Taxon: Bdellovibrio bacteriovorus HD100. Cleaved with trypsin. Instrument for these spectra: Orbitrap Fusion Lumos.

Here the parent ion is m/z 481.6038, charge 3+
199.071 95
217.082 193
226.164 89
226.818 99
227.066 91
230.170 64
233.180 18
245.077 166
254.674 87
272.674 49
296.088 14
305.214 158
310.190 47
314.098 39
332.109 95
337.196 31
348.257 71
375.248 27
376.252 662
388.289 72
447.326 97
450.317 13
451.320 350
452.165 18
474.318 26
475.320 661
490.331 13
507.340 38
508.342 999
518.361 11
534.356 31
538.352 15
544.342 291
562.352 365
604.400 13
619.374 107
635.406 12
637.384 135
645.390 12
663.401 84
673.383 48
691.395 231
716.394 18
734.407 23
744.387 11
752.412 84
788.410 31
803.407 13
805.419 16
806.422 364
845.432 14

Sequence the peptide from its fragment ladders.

The 3+ precursor at m/z 481.6038 corresponds to a neutral mass of 1441.790 Da.

Beginning at water plus a proton (19.018), read the y ions from the C-terminus:
y1 451.320: +432.302 = K(+304.21)
y2 508.342: +57.022 = G
y3 637.384: +129.042 = E
y4 752.412: +115.028 = D
Beyond the last y ion, up to the whole peptide (MH+): 690.38 = an unresolved gap

The b ions, taken from the N-terminus, build up from a proton (1.007):
b1 376.252: +375.245 = A with the terminal +304.21
b2 475.320: +99.068 = V
b3 562.352: +87.032 = S
b4 691.395: +129.043 = E
b5 806.422: +115.027 = D
MH+ - H2O - last b ion: 618.36 = tentatively K(+304.21) + W, order unknown

Sequence matched: [+304.2071]-AVSEDEGK[+304.2071] (theoretical mass 1441.791 Da).

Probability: 0.99
Fragment ions:
451.320	y1+
226.164	y1++
508.342	y2+
254.674	y2++
637.384	y3+
752.412	y4+
376.252	b1+
475.320	b2+
562.352	b3+
691.395	b4+
806.422	b5+
490.331	y2-H2O+
619.374	y3-H2O+
310.190	y3-H2O++
734.407	y4-H2O+
544.342	b3-H2O+
673.383	b4-H2O+
788.410	b5-H2O+
348.257	a1+
447.326	a2+
534.356	a3+
663.401	a4+
199.071	internal SE-H2O
217.082	internal SE
227.066	internal ED-H2O
245.077	internal ED
314.098	internal SED-H2O
332.109	internal SED
305.214	whole tag